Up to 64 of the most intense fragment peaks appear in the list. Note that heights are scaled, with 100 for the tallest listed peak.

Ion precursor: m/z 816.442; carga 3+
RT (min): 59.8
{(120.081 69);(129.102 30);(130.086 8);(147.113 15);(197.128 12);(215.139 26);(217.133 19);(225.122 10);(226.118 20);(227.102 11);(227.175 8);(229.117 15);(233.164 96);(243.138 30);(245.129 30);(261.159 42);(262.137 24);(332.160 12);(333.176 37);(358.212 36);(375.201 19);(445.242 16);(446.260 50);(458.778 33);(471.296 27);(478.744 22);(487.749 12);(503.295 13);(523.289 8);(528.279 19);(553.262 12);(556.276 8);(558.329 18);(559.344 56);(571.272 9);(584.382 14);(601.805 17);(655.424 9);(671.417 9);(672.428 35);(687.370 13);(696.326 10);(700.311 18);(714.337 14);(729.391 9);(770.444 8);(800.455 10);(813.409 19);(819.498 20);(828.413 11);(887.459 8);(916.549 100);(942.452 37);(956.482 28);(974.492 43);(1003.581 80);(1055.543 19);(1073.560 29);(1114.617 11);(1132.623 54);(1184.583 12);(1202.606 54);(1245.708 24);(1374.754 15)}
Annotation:
| m/z | ion |
|---|---|
| 120.081 | immonium F |
| 129.102 | y1-H2O |
| 130.086 | y1-NH3 |
| 147.113 | y1 |
| 217.133 | internal-PF-CO |
| 227.102 | internal-PE |
| 227.175 | internal-IL |
| 229.117 | internal-VE |
| 233.164 | a2 |
| 245.129 | internal-PF |
| 261.159 | b2 |
| 262.137 | y2 |
| 332.160 | internal-SPF |
| 333.176 | y3 |
| 358.212 | internal-PFI |
| 375.201 | b3 |
| 445.242 | internal-SPFI |
| 446.260 | y4 |
| 458.778 | y8++ |
| 471.296 | internal-PFIL |
| 478.744 | b9-H2O++ |
| 487.749 | b9++ |
| 503.295 | b4 |
| 528.279 | b10-H2O++ |
| 559.344 | y5 |
| 571.272 | internal-PETGSV |
| 584.382 | internal-PFILL |
| 601.805 | b11++ |
| 672.428 | y6 |
| 729.391 | b6 |
| 813.409 | b7-NH3 |
| 819.498 | y7 |
| 887.459 | b8 |
| 916.549 | y8 |
| 956.482 | b9-H2O |
| 974.492 | b9 |
| 1003.581 | y9 |
| 1055.543 | b10-H2O |
| 1073.560 | b10 |
| 1114.617 | y10-H2O |
| 1132.623 | y10 |
| 1184.583 | b11-H2O |
| 1202.606 | b11 |
| 1245.708 | y11 |
| 1374.754 | y12 |
Top hit: FINKPETGSVELESPFILLADK (99%)
Modifications: none
Calculated monoisotopic mass: 2446.2995 Da
Intensity explained: 82%
Bond coverage: 18 of 21
Observed mass: 2446.304 Da
Residues the ladder does not order: F1-I2, P5-E6, T7-G8

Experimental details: enzyme=trypsin. Acquisition details: instrument Q Exactive, fragmentation HCD.